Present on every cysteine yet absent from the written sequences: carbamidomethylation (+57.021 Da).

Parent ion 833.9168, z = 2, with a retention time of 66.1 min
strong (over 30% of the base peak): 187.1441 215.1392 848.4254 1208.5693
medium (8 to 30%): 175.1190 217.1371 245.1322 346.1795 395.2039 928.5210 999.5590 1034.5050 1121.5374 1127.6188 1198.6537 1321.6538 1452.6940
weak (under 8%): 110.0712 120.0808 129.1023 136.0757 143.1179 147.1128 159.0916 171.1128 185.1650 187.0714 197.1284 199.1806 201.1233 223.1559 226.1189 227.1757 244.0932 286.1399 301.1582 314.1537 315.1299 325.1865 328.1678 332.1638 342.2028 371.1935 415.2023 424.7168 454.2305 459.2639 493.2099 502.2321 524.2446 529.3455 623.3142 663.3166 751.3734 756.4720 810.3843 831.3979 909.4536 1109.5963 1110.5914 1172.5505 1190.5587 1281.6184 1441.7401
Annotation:
- 175.12: y1 +R
- 395.20: y3 +GY
- 524.24: y4 +E
- 623.31: y5 +V
- 751.37: y6 +Q
- 848.43: y7 +P
- 424.72: y7^2+
- 1034.51: y8 +W
- 1121.54: y9 +S
- 1208.57: y10 +S
- 1321.65: y11 +L
- 1452.69: y12 +M
- 215.14: b2 +TI
- 346.18: b3 +M
- 459.26: b4 +L
- 831.40: y7-17
- 1190.56: y10-18
- 197.13: b2-18
- 328.17: b3-18
- 187.14: a2
- 187.07: internal EG
- 201.12: internal LS
- 217.14: internal IM-28
- 226.12: internal PQ
- 245.13: internal IM
- 286.14: internal VEG
- 314.15: internal MLS-18
- 325.19: internal PQV
- 332.16: internal MLS
- 454.23: internal PQVE
- 136.08: imm. Y
- 159.09: imm. W
Ranking:
* TIMLSSWPQVEGYR - 99%
Modifications: none; Theoretical neutral mass: 1665.8185 Da; Error: +0.3 ppm; Bond coverage: 11 of 13; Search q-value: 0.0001; From protein: Valine--tRNA ligase (valS, A0A857DKL6); Taxon: Dehalobacter restrictus; Observed mass: 1665.819 Da
Likely co-fragmented peptide: LLDQAQAGDNIGALLR/2 at m/z 834.46, with b2 227.18, b3 342.20, y5 529.35, y7 756.47, y9 928.52, y10 999.56, y11 1127.62, y12 1198.65, y14 1441.74

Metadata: Taxon: Dehalobacter restrictus. The proteins underwent trypsin digestion. For these measurements the instrument was Orbitrap Exploris 480 and fragmentation was done by HCD.